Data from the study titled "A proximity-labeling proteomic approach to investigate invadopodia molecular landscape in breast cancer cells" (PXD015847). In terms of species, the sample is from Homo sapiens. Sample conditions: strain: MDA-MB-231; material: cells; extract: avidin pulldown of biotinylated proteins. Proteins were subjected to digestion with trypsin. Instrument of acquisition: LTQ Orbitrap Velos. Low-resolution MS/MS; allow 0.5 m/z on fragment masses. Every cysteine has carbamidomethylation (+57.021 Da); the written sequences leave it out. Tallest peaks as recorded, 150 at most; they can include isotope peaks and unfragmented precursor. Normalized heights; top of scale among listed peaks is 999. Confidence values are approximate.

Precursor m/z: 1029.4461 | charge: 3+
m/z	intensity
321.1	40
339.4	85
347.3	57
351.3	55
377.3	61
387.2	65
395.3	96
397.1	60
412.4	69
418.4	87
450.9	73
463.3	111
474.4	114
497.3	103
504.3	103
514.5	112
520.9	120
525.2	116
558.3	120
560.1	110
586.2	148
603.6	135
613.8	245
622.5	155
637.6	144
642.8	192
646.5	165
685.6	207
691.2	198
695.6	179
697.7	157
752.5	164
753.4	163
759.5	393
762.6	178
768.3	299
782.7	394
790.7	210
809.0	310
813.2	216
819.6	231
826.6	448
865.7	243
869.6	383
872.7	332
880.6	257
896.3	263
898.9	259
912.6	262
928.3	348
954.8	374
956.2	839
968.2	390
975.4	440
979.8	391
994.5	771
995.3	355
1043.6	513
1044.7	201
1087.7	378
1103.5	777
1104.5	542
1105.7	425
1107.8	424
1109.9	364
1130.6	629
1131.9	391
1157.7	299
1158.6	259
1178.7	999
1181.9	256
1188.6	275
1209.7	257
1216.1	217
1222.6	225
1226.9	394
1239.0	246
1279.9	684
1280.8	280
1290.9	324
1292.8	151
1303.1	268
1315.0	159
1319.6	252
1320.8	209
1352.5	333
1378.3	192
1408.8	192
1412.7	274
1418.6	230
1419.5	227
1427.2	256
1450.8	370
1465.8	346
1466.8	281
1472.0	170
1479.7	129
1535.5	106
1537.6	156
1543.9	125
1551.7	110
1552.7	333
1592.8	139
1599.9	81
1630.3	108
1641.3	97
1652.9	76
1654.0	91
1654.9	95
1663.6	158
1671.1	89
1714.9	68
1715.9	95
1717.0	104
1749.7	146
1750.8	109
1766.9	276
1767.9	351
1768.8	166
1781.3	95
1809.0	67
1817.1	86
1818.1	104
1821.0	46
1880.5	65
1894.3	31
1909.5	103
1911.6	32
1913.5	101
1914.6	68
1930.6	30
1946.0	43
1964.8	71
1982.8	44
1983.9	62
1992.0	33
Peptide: NHSSASFSSSITIN(+0.98)TTCCSSSSSSSSSLSK
Probability correct: 85%
Next best: N(+0.98)HSSASFSSSITINTTCCSSSSSSSSSLSK, probability 5%
Localization is not certain.
PTMs: deamidation on N14 | Elemental formula: C120H196N36O55S2 | Intensity explained: 24% | Bonds covered: 15 of 29 | Protein: SH3 and PX domain-containing protein 2A (SH3PXD2A, Q5TCZ1) | Neutral mass: 3085.316 Da
Assigned peaks for the leading candidate: 1178.7 [y23 2+], 1130.6 [y12], 1043.6 [y11], 782.7 [y8], 759.5 [b15-H2O 2+], 869.6 [y9], 1087.7 [b11-H2O], 1450.8 [y14], 1109.9 [b21 2+], 1767.9 [y17], 1290.9 [y13], 1188.6 [b12-H2O], 1427.2 [b28 2+], 1319.6 [b13], 1320.8 [b13 isotope], 1044.7 [y11 isotope], 695.6 [y7], 1768.8 [y17 isotope], 1551.7 [y15], 497.3 [b5], 504.3 [y5-NH3], 1654.0 [y16 isotope], 339.4 [b3], 1652.9 [y16], 347.3 [y3], 321.1 [b3-H2O]